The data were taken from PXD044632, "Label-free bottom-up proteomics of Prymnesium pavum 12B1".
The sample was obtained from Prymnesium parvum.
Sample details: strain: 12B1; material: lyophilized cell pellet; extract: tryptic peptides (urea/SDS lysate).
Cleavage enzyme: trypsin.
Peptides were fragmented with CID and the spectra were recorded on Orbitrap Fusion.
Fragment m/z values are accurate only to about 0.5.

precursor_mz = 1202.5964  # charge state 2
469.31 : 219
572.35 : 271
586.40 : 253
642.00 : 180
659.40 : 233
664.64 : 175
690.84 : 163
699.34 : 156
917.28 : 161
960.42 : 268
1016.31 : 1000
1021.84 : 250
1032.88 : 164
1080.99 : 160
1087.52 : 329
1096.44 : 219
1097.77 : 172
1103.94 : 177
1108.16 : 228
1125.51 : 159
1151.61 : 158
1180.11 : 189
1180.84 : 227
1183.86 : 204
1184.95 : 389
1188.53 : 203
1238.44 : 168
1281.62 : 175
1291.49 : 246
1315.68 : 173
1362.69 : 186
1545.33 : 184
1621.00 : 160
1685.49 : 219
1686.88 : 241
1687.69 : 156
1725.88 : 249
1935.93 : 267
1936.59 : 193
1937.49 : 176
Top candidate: LLNQPLSAEFTSDELSSPNSVR (fairly confident, 90%)
Mods: none | Molecular formula: C103H166N28O38 | Cleavages seen: 5 of 21 | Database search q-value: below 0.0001 | Protein: RGS domain-containing protein (AB1Y20_021472, A0AB34JM56) | Protein's organism: Prymnesium parvum | Residues whose order the peaks leave open: L1-Q4, P5-L6, S7-F10, T11-S16, P18-R22
Fragment matches: y5 (572.35), y6 (659.40), y12 (1291.49), y16 (1725.88), y18 (1935.93), b4 (469.31)